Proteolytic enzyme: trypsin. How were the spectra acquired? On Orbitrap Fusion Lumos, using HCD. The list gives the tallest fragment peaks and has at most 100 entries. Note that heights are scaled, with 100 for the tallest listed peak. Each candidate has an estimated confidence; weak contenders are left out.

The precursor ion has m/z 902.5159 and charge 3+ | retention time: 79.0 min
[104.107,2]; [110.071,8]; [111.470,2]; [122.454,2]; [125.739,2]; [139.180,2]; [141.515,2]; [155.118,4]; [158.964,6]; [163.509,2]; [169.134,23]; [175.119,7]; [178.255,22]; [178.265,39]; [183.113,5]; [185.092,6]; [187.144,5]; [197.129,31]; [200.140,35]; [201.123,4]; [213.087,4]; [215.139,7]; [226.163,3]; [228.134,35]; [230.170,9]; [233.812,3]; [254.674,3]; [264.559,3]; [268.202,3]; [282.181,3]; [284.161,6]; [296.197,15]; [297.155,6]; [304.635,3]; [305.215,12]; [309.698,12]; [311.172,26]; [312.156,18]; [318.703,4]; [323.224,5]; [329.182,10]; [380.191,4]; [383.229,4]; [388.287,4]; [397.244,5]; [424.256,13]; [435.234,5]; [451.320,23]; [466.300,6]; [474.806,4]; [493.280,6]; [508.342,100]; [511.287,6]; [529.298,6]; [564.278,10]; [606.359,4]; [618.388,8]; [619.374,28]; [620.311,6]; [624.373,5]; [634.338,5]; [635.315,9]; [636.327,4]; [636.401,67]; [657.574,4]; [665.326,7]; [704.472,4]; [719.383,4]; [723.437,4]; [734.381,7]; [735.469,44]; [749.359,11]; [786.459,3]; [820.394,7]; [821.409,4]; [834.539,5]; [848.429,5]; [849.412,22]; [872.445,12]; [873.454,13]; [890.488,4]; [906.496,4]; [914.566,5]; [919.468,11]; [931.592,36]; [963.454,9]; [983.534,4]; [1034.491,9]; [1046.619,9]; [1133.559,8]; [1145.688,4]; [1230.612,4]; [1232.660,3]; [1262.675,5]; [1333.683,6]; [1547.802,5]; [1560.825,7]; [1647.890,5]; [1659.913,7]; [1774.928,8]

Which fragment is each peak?
y1 +K[TMTpro] at 451.320, y1²⁺ at 226.163, y2 +G at 508.342, y2²⁺ at 254.674, y3 +Q at 636.401, y3²⁺ at 318.703, y4 +V at 735.469, y5 +V at 834.539, y6 +P at 931.592, y6²⁺ at 466.300, y7 +D at 1046.619, y8 +V at 1145.688, b2 +NI at 228.134, b3 +T at 329.182, b5 +LS at 529.298, b15 at 1560.825, b16 +V at 1659.913, b17 +D at 1774.928, y3-H2O at 618.388, y3-NH3 at 619.374, y6-NH3 at 914.566, b3-H2O at 311.172, b3-NH3 at 312.156, b4-H2O at 424.256, b5-H2O at 511.287, b6-H2O at 624.373, b7-H2O at 723.437, a2 at 200.140, internal PV-CO at 169.134, internal LS-H2O at 183.113, internal PS at 185.092, internal IT-CO at 187.144, internal PV at 197.129, internal LS at 201.123, internal DP at 213.087, internal IT at 215.139, internal PVV at 296.197, internal HLE at 380.191, internal PSHL at 435.234, internal PSHLE at 564.278, internal PSHLEA at 635.315, imm H at 110.071, tag ion at 305.215

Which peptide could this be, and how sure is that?
NITLSLVANPSHLEAVDPVVQGK[TMTpro]
ID confidence: confident, 99%